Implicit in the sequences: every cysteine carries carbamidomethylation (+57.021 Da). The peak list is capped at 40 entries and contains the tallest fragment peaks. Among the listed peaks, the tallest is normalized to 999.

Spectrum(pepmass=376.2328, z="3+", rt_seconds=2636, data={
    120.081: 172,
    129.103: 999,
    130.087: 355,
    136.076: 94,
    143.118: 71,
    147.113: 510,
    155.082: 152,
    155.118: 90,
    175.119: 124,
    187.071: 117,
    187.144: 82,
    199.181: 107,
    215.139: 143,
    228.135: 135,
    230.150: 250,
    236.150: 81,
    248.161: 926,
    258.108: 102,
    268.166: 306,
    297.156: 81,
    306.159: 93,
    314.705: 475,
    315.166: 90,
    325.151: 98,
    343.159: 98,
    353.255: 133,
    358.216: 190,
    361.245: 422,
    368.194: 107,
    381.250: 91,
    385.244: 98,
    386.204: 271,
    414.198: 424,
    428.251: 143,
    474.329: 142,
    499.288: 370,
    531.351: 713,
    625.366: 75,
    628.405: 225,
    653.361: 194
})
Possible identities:
1) LKADAPGLITK - 99%
Monoisotopic mass: 1125.6758 Da; Precursor mass error: +0.7 ppm; Bonds covered: 7 of 10; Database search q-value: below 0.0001; Neutral mass: 1125.677 Da
Explained peaks: y1+ 147.113, y2+ 248.161, y3+ 361.245, y4+ 474.329, y5+ 531.351, y6+ 628.405, y6++ 314.705, b4+ 428.251, b5+ 499.288, b7+ 653.361, y1-H2O+ 129.103, y1-NH3+ 130.087, y2-H2O+ 230.150, a7+ 625.366, internal PG 155.082, internal AD 187.071, internal IT-CO 187.144, internal IT 215.139, internal ADA 258.108, internal PGL 268.166, internal KAD 315.166, internal PGLI 381.250, internal GLIT 385.244, internal KADA 386.204

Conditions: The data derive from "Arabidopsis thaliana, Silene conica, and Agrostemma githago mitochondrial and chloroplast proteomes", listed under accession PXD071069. Sample conditions: organism: Arabidopsis thaliana; strain: Col-0; material: purified chloroplasts from rosette leaves; time: about 9 weeks after sowing; medium: potting mix, short day (10 h light); extract: PreOmics iST lysis, S-trap tryptic digest. Proteins were digested with trypsin. Instrument: Q Exactive HF; fragmentation: HCD.